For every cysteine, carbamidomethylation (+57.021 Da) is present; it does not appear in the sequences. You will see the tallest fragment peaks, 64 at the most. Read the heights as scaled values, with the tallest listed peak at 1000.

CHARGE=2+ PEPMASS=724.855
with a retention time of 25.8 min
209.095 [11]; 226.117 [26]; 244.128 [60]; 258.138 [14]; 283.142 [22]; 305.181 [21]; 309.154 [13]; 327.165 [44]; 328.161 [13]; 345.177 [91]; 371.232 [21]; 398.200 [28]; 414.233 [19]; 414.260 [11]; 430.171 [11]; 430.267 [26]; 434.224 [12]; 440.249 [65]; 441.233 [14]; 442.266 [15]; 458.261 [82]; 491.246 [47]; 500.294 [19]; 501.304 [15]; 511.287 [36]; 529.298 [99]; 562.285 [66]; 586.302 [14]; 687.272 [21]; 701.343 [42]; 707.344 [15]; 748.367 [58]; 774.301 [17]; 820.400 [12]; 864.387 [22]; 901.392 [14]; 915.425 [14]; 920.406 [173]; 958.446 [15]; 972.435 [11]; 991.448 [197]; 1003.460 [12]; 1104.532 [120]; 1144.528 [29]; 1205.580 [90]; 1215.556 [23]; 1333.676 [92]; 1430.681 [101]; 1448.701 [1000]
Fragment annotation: 305.181 = y3 +ASK, 434.224 = y4 +E, 491.246 = y5 +G, 562.285 = y6 +A, 748.367 = y7 +W, 920.406 = y9 +GD, 991.448 = y10 +A, 1104.532 = y11 +I, 1205.580 = y12 +T, 1333.676 = y13 +K, 244.128 = b2 +DK, 345.177 = b3 +T, 458.261 = b4 +I, 529.298 = b5 +A, 701.343 = b7 +GD, 1144.528 = b11, 1215.556 = b12 +A, 226.117 = b2-H2O, 327.165 = b3-H2O, 440.249 = b4-H2O, 441.233 = b4-NH3, 511.287 = b5-H2O, 430.267 = a4, 501.304 = a5, 1448.701 = p, 430.171 = internal-AGDW
Suggested sequence: DKTIAGDWAGEASK (high)
Theoretical neutral mass: 1447.6943 Da
Intensity explained: 85%
Backbone bonds with an ion: 11 of 13
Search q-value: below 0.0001
Protein: Conserved hypothetical cytosolic protein (CCNA_01139, A0A0H3C6K4)
Position in protein: 232-245
Organism: Caulobacter vibrioides
Observed mass: 1447.695 Da

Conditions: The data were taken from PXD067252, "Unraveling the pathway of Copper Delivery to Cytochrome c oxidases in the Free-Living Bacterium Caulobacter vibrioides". organism=Caulobacter vibrioides NA1000. Sample conditions: strain: NA1000; material: whole cells. The protease used was trypsin. Spectrometer: timsTOF Pro.